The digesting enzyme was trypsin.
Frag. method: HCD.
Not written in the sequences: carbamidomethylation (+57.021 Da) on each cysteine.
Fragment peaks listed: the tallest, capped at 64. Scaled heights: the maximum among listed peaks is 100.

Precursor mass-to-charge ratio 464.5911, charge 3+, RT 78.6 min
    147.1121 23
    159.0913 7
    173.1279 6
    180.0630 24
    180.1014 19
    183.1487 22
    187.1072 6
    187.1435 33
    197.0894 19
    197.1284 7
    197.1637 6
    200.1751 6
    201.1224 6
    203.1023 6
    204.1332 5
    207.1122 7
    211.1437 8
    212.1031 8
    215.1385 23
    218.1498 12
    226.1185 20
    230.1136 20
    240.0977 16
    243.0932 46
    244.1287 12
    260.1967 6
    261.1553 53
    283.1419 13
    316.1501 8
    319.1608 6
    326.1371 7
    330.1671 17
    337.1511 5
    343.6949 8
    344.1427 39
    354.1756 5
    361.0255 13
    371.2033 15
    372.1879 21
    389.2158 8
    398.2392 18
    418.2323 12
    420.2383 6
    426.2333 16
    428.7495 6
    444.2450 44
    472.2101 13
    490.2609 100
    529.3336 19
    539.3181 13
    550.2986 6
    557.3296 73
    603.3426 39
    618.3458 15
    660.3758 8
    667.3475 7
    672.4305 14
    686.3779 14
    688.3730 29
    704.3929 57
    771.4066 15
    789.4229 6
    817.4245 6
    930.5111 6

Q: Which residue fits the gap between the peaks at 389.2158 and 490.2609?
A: The difference is 101.0451, which corresponds to threonine (T), residue mass 101.0477.

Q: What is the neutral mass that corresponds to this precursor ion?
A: The m/z less the proton mass (1.00728), all multiplied by 3, is 1390.751 Da.

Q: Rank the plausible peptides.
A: KVTDLMTLTQNK
ID confidence: 99%

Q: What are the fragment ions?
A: 490.2609: y4 | 557.3296: b5 | 704.3929: y6 | 261.1553: y2 | 444.2450: b4 | 603.3426: y5 | 187.1435: int TL-28 | 688.3730: b6 | 147.1121: y1 | 215.1385: int TL | 372.1879: y3-17 | 230.1136: int TQ | 529.3336: a5 | 330.1671: int TDL | 426.2333: b4-18 | 771.4066: b7-18 | 371.2033: y3-18 | 686.3779: y6-18 | 539.3181: b5-18 | 244.1287: y2-17 | 389.2158: y3 | 316.1501: int VTD | 343.6949: y6-18^2 | 660.3758: a6 | 211.1437: b2-17 | 212.1031: int TQ-18 | 197.1284: int TL-18 | 173.1279: int VT-28 | 200.1751: a2 | 817.4245: y7-18 | 201.1224: int VT | 789.4229: b7 | 930.5111: y8-18

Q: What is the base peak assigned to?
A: m/z 490.2609 corresponds to y4, i.e. the last 4 residues (TQNK), charge 1+.